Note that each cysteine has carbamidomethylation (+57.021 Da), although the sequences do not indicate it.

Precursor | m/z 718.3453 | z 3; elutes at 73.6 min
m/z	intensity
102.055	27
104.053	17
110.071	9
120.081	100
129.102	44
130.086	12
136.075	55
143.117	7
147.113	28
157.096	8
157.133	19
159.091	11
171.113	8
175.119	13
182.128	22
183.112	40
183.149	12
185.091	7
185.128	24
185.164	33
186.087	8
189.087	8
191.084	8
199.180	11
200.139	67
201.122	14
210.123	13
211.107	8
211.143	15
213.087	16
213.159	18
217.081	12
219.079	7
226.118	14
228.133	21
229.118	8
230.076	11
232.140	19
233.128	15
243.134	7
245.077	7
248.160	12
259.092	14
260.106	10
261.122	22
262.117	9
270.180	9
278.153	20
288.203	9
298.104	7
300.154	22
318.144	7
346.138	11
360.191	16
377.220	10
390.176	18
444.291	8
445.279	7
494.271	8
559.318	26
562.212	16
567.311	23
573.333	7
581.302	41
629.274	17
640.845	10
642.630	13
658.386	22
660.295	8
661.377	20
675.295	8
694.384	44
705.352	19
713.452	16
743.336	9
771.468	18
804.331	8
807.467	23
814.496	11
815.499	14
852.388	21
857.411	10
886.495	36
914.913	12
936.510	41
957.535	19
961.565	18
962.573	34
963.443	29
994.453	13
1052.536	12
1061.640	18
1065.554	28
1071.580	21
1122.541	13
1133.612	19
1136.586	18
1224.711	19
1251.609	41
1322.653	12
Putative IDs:
1. QVPDFSDIEKEDLMEVMK, secure, 99%
Elemental formula: C93H149N21O33S2 | Calculated monoisotopic mass: 2152.0068 Da | Precursor mass error: +3.4 ppm | Bonds covered: 9 of 17 | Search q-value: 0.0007 | Order not shown by the fragments: Q1-V2, F5-I8, E11-E15
Marked peaks:
147.113 → y1+
278.153 → y2+
377.220 → y3+
994.453 → y8+
1122.541 → y9+
1251.609 → y10+
857.411 → y14++
914.913 → y15++
963.443 → y16++
642.630 → y16+++
228.133 → b2+
129.102 → y1-H2O+
130.086 → y1-NH3+
261.122 → y2-NH3+
360.191 → y3-NH3+
210.123 → b2-H2O+
211.107 → b2-NH3+
200.139 → a2+
562.212 → int. PDFSD
675.295 → int. PDFSDI
102.055 → imm. E
104.053 → imm. M
120.081 → imm. F

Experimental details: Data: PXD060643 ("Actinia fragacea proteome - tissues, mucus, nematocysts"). The sample material stems from Actinia fragacea. Sample details: material: nematocysts; extract: SDT buffer protein extract, trypsin digest. Peptides were generated by digestion with trypsin. What were the spectra measured on? Q Exactive HF.